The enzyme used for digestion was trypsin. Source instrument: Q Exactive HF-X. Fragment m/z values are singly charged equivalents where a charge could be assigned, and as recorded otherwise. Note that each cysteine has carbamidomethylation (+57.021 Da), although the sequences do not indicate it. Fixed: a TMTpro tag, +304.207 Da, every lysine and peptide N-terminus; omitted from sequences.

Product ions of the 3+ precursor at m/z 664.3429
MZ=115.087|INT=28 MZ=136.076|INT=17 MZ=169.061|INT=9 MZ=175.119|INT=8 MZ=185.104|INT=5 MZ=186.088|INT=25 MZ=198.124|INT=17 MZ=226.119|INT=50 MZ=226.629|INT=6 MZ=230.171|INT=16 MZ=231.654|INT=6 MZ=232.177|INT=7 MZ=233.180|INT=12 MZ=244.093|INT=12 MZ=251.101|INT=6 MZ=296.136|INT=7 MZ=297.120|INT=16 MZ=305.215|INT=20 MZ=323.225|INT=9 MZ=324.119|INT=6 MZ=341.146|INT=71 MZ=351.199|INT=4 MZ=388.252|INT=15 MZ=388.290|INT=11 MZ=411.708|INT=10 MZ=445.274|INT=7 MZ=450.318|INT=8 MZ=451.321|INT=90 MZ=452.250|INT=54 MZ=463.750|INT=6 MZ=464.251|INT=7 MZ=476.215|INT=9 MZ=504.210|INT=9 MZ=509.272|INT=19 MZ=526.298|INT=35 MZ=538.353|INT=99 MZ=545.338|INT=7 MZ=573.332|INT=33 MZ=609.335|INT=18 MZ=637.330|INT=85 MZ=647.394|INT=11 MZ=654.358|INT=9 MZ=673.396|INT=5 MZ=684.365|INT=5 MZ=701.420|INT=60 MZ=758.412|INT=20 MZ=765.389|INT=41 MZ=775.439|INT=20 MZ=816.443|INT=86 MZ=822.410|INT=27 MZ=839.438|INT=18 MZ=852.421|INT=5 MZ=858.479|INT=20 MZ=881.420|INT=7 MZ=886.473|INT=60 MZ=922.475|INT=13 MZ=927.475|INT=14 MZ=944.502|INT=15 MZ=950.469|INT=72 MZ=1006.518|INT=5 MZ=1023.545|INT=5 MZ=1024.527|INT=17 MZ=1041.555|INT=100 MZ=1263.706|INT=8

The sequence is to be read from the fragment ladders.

The precursor has m/z 664.3429 and charge 3+, which gives a neutral mass of 1990.007 Da.

The y ladder begins at 19.018 (water plus a proton) and is read from the C-terminus:
y1 451.321: +432.303 = K(+304.21)
y2 538.353: +87.032 = S
y3 701.420: +163.067 = Y
y4 816.443: +115.023 = D
y5 944.502: +128.059 = Q
y6 1041.555: +97.053 = P
End of the y ladder to MH+: 949.46 = a gap (residues unknown)

Stepping through the b ions from the N-terminus, beginning from a proton (1.007):
b1 452.250: +451.243 = M(+15.99) with the terminal +304.21
b2 509.272: +57.022 = G
b3 637.330: +128.058 = Q
b4 765.389: +128.059 = Q
b5 822.410: +57.021 = G
b6 950.469: +128.059 = Q

We match the spectrum to M[+15.9949]GQQGQPQDYSK, calculated mass 1990.008 Da.

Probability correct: 99%
Fragment assignments:
- imm. Y, 136.076
- int(GQ), 186.088
- int(QP-CO), 198.124
- int(QP), 226.119
- int(QD), 244.093
- int(YS), 251.101
- cleaved tag, 305.215
- int(PQD), 341.146
- b2-CH4SO, 445.274
- y1, 451.321
- b1, 452.250
- y5-H2O 2+, 463.750
- y5-H2O 2+ 13C, 464.251
- int(PQDY), 504.210
- b2, 509.272
- y2, 538.353
- b3-CH4SO, 573.332
- a3, 609.335
- b3, 637.330
- y3, 701.420
- b5-CH4SO, 758.412
- b4, 765.389
- y4, 816.443
- b5, 822.410
- b6-CH4SO, 886.473
- a6, 922.475
- y5-NH3, 927.475
- y5, 944.502
- b6, 950.469
- y6-H2O, 1023.545
- y6-NH3, 1024.527
- y6, 1041.555